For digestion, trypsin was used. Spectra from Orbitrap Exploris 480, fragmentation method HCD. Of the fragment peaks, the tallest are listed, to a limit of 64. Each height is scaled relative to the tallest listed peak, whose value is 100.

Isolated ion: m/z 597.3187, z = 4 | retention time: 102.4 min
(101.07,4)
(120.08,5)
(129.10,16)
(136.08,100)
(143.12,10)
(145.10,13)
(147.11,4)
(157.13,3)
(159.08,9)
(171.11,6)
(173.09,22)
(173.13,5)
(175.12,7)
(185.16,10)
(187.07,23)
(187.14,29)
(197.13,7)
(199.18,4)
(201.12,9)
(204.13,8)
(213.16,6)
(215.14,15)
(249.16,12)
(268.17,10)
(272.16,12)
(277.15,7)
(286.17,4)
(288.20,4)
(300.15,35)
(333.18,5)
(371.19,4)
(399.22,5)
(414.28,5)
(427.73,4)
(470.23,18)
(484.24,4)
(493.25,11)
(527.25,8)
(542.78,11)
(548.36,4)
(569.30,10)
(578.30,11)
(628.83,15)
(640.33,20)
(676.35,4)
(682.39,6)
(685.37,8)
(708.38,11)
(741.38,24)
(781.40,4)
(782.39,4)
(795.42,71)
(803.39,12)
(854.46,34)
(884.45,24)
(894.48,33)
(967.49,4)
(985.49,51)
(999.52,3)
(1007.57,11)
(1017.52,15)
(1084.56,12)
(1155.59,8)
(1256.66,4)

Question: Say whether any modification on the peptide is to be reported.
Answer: Negative.

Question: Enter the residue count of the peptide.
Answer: Number of residues: 22.

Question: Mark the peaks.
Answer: y1-18 = 129.10; Y immonium = 136.08; int AV-28 = 143.12; int TA-28 = 145.10; y1 = 147.11; int AV = 171.11; int TA = 173.09; int VT-28 = 173.13; int LV-28 = 185.16; a2 = 187.14; b2-18 = 197.13; int VT = 201.12; y2 = 204.13; int LV = 213.16; b2 = 215.14; int LY-28 = 249.16; int LTA-18 = 268.17; int TAV = 272.16; int LY = 277.15; int LTA = 286.17; y3 = 333.18; b7(2+) = 371.19; b4 = 414.28; b8(2+) = 427.73; y4 = 470.23; y9-18(2+) = 484.24; y9(2+) = 493.25; y10(2+) = 542.78; y5 = 569.30; y11(2+) = 578.30; y12(2+) = 628.83; y6 = 682.39; y13(2+) = 685.37; b7 = 741.38; b15(2+) = 795.42; b8 = 854.46; y8 = 884.45; y9-18 = 967.49; y9 = 985.49; b9-18 = 999.52; b9 = 1017.52; y10 = 1084.56; y11 = 1155.59; y12 = 1256.66

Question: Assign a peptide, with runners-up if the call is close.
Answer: {"TIKAPDDLYLTAVTSDLVHEGK": "very strong"}
Probably co-isolated: GELVSC(+57.02)FLLR (2+), giving y1 = 175.12; b2 = 187.07; y2 = 288.20; b3 = 300.15; b4 = 399.22; y5 = 708.38; y7 = 894.48; y8 = 1007.57